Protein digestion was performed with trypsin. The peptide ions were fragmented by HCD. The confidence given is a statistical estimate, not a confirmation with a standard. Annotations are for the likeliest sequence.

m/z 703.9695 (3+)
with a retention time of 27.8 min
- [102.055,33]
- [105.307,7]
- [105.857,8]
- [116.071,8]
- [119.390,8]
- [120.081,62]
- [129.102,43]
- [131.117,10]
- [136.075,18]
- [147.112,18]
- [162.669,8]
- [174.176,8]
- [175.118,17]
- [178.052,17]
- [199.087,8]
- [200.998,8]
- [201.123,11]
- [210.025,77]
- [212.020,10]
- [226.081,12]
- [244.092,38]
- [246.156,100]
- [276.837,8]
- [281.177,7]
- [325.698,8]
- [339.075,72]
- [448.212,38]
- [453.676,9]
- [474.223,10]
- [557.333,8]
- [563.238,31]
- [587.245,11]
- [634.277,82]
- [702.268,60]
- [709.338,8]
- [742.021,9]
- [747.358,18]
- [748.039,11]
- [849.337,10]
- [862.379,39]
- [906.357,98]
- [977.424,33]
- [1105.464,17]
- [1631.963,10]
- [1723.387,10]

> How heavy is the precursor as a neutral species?
The value is 2108.887 Da, the product of (m/z − 1.00728) and 3.

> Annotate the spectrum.
y1 +R 175.118
y2 +A 246.156
y4 +SD 448.212
y5 +D 563.238
y6 +A 634.277
y7 +L 747.358
y8 +D 862.379
y10 +NE 1105.464
b5 587.245
b6 +D 702.268
b7 +F 849.337
b8 +G 906.357
b8^2+ 453.676
internal NE-18 226.081
internal NE 244.092
immonium E 102.055
immonium F 120.081

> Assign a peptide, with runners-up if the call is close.
[Acetyl]-GDRSEDFGVNEDLADSDAR
Estimated confidence: 99%
Alternative assignments: none found

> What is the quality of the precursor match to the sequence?
The deviation from the calculated m/z of 703.9700 is -0.8 ppm.

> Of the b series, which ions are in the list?
b5, b6, b7 and b8.

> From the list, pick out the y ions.
y1, y2, y4, y5, y6, y7, y8 and y10.

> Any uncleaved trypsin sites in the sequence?
Missed sites: 1, after R3.